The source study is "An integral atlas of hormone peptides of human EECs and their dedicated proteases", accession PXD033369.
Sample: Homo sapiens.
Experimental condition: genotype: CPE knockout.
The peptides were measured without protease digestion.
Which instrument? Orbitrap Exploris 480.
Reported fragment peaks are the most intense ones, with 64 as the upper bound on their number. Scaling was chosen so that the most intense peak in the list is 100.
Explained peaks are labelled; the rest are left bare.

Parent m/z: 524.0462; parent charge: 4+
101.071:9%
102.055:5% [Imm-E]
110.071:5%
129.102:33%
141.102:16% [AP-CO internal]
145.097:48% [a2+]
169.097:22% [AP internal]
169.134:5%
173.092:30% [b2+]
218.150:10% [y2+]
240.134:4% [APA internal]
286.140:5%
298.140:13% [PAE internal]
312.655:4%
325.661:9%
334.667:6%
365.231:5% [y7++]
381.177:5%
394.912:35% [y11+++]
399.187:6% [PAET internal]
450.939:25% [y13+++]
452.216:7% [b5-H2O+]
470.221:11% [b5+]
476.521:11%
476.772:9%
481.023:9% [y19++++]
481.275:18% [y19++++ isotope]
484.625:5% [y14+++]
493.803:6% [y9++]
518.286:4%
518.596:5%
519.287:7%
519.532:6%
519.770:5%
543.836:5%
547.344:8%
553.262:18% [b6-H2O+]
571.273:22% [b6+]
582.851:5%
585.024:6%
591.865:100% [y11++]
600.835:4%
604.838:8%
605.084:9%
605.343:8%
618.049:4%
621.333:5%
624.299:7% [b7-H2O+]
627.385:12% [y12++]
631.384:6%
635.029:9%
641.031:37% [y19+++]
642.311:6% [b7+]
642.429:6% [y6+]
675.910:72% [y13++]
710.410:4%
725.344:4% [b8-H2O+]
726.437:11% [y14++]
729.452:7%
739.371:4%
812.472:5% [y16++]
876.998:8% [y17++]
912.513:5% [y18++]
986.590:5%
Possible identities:
1. TAPAETATPAPVEKSPAKKKA, secure
Mods: none | Calculated monoisotopic mass: 2092.1528 Da | Precursor error: +1.4 ppm | Intensity explained: 72% | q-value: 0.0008 | From protein: Histone H1.5 (H1-5, P16401) | Residues: 4-24 | Taxon: Homo sapiens | Observed mass: 2092.156 Da | Order not shown by the fragments: T1-A2, P11-V12, E13-K14, P16-K19, K20-A21